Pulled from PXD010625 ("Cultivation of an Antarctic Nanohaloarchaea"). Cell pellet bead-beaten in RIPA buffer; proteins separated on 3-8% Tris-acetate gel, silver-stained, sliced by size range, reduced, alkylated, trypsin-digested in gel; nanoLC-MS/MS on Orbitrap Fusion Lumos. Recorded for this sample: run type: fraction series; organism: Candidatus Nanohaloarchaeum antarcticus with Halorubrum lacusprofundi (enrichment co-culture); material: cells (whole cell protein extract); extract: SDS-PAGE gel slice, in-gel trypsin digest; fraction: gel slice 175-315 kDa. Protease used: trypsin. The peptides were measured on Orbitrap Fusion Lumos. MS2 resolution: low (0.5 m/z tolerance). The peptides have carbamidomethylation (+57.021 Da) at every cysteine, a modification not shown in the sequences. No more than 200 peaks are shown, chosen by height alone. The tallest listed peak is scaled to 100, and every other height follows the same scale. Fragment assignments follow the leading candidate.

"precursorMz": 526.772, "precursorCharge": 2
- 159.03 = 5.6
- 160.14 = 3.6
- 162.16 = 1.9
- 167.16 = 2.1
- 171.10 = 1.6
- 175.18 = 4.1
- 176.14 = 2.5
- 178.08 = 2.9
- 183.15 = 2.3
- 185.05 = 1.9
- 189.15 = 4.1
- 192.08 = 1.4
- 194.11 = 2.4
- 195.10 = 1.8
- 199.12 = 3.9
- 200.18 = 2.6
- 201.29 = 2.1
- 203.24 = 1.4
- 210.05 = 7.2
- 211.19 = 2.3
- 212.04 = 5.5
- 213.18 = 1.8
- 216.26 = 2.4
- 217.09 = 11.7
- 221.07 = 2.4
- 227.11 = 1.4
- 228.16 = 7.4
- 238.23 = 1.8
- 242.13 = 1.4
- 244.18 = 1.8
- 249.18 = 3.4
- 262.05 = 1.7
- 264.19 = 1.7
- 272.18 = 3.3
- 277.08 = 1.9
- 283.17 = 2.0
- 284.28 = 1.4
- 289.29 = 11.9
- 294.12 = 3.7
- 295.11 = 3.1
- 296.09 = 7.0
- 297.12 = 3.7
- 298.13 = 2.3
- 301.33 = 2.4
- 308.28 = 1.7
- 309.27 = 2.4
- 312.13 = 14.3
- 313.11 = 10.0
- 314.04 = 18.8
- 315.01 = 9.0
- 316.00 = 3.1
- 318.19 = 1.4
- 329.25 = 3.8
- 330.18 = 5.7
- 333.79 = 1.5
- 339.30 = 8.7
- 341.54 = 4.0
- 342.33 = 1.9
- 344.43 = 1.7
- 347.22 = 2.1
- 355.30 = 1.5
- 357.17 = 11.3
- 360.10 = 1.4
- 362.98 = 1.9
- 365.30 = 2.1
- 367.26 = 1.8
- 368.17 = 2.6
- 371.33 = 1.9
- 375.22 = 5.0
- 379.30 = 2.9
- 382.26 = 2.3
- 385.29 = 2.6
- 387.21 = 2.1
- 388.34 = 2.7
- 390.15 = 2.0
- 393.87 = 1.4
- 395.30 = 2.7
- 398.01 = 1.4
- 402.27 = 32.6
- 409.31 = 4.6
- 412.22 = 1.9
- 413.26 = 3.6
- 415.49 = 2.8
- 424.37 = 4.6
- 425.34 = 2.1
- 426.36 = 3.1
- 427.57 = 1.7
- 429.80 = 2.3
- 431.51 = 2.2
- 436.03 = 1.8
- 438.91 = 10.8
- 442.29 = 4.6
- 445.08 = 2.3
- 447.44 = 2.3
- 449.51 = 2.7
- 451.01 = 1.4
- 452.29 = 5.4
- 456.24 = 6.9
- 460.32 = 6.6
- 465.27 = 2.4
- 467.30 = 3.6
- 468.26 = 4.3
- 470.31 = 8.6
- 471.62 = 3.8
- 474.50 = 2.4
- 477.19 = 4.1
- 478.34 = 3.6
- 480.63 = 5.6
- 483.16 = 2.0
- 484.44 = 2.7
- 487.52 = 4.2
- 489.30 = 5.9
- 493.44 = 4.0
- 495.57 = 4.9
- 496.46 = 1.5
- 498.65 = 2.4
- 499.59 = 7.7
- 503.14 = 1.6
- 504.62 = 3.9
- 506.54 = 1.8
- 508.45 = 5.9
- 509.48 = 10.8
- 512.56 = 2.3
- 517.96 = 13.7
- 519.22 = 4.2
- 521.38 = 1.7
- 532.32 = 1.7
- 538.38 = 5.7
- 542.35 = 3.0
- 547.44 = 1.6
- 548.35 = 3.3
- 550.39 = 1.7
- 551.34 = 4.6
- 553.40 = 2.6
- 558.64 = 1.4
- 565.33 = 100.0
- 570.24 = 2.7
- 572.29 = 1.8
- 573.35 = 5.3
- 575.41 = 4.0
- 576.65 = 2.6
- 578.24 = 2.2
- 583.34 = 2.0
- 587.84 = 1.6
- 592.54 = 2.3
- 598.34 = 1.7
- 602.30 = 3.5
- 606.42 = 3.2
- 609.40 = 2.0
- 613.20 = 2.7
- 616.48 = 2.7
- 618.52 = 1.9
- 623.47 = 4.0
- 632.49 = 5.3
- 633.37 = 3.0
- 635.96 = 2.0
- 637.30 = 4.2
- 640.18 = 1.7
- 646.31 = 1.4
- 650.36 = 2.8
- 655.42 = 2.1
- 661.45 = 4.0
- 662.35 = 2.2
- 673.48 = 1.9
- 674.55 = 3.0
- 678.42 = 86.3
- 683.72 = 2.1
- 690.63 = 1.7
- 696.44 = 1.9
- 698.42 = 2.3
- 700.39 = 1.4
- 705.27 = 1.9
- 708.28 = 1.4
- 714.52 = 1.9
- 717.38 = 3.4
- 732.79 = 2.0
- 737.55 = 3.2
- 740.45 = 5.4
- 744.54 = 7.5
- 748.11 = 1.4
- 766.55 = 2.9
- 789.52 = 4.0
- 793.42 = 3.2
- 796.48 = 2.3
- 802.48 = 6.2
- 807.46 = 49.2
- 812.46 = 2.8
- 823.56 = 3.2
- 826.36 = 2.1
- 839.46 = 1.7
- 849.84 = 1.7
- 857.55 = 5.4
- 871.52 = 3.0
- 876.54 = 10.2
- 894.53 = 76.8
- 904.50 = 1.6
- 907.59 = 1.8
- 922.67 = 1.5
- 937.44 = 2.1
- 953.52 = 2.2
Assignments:
175.18,y1 +R
289.29,y2 +N
402.27,y3 +L
565.33,y4 +Y
678.42,y5 +L
807.46,y6 +E
894.53,y7 +S
159.03,b2 +GT
375.22,b4 +SE
876.54,y7-H2O
438.91,y7-H2O(2+)
228.16,b3-H2O
357.17,b4-H2O
470.31,b5-H2O
517.96,p-H2O(2+)
Ranked matches: {"GTSELYLNR": "high"}
Modifications: none; Formula: C45H73N13O16; Monoisotopic mass: 1051.5298 Da; Matched intensity: 42%; Precursor neutral mass: 1051.529 Da; Order not fixed by the main ion series: G1-T2